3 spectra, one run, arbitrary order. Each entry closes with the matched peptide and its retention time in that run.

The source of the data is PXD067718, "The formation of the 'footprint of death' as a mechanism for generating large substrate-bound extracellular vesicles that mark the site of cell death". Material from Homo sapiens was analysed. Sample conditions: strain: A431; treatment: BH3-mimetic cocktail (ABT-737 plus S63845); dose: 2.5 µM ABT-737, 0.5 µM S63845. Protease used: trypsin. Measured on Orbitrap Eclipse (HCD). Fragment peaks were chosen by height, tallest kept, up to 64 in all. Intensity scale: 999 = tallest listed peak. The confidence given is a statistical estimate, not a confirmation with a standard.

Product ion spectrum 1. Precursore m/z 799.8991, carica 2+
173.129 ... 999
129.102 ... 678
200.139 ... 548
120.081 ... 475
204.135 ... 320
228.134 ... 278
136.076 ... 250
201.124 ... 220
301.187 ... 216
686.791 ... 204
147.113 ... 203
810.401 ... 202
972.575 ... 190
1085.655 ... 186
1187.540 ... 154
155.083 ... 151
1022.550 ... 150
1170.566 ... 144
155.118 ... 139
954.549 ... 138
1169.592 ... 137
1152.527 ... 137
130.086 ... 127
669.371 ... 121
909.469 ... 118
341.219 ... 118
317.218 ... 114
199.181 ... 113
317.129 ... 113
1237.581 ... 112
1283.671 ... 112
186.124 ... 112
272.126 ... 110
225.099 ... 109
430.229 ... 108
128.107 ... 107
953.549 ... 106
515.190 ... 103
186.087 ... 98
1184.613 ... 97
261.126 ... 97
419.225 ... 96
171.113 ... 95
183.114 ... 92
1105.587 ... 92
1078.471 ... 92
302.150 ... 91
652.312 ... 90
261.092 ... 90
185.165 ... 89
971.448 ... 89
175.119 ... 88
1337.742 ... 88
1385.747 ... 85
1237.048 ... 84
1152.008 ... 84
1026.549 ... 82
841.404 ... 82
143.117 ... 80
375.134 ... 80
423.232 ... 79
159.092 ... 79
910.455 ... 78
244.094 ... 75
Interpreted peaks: 147.113 -> y1+ +K, 204.135 -> y2+ +G, 419.225 -> y4+ +TN, 810.401 -> y7+ +YDI, 909.469 -> y8+ +V, 1022.550 -> y9+ +L, 1169.592 -> y10+ +M[+15.9949], 317.129 -> b4+, 129.102 -> y1-H2O+, 130.086 -> y1-NH3+, 186.124 -> y2-H2O+, 1105.587 -> y10-CH4SO+, 136.076 -> immonium Y
Putative IDs:
1. GAMGIM[+15.9949]LVYDITNGK | very high, 99%
RT (min): 41.6

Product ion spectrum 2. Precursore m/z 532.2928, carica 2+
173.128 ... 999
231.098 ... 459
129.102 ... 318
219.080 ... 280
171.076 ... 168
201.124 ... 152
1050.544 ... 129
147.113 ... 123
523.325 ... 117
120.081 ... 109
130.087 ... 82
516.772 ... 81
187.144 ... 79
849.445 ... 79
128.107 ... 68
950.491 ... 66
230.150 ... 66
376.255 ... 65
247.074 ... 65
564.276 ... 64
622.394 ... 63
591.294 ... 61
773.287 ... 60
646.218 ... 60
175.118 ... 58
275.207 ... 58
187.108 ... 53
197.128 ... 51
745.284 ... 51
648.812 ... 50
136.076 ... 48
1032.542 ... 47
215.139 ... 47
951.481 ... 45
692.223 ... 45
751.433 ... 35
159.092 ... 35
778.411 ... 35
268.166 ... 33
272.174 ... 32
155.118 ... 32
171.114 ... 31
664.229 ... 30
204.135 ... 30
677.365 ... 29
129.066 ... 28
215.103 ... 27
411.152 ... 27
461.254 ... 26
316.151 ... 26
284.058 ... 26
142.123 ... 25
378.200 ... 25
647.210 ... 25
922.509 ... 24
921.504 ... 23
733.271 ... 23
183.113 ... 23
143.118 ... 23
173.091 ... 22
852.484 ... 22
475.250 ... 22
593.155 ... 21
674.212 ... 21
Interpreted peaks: 147.113 -> y1+ +K, 204.135 -> y2+ +G, 378.200 -> y4+ +SS, 564.276 -> y5+ +W, 677.365 -> y6+ +I, 778.411 -> y7+ +T, 849.445 -> y8+ +A, 950.491 -> y9+ +T, 215.139 -> b2+ +IT, 129.102 -> y1-H2O+, 130.087 -> y1-NH3+, 187.108 -> y2-NH3+, 197.128 -> b2-H2O+, 268.166 -> b3-H2O+, 187.144 -> a2+, 159.092 -> immonium W
Putative IDs:
1. ITATIWSSGK | very high, 99%
RT (min): 27.8

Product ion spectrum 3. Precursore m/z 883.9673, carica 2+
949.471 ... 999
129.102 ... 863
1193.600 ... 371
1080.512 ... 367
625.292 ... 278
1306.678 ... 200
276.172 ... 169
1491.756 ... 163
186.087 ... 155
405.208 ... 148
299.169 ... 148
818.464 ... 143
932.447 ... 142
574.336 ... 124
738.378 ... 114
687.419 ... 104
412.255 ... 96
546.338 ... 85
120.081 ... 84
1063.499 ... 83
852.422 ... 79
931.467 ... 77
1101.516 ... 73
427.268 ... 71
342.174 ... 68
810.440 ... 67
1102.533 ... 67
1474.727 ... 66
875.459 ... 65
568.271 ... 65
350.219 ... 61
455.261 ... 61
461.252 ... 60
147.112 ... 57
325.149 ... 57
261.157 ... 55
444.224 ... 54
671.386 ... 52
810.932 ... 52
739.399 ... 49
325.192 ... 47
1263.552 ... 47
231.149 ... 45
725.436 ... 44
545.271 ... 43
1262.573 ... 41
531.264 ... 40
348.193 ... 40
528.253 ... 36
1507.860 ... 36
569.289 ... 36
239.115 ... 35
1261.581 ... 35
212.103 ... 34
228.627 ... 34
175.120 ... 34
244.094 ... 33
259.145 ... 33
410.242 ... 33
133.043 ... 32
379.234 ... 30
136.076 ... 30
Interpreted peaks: 147.112 -> y1+ +K, 261.157 -> y2+ +N, 348.193 -> y3+ +S, 405.208 -> y4+ +G, 568.271 -> y5+ +Y, 625.292 -> y6+ +G, 738.378 -> y7+ +I, 852.422 -> y8+ +N, 949.471 -> y9+ +P, 1080.512 -> y10+ +M, 1193.600 -> y11+ +L, 1306.678 -> y12+ +I, 1491.756 -> y14+ +GQ, 810.440 -> y15++ +K, 276.172 -> b2+ +FK, 461.252 -> b4+ +GQ, 574.336 -> b5+ +I, 687.419 -> b6+ +L, 818.464 -> b7+ +M, 129.102 -> y1-H2O+, 931.467 -> y9-H2O+, 932.447 -> y9-NH3+, 1063.499 -> y10-NH3+, 1474.727 -> y14-NH3+, 259.145 -> b2-NH3+, 444.224 -> b4-NH3+, 546.338 -> a5+, 875.459 -> parent-NH3++, 186.087 -> int. GQ, 212.103 -> int. PN, 299.169 -> int. GQI, 412.255 -> int. GQIL, 427.268 -> int. KGQI, 545.271 -> int. PNIGY, 120.081 -> immonium F, 136.076 -> immonium Y
Putative IDs:
1. FKGQILMPNIGYGSNK | very high, 99%
RT (min): 31.2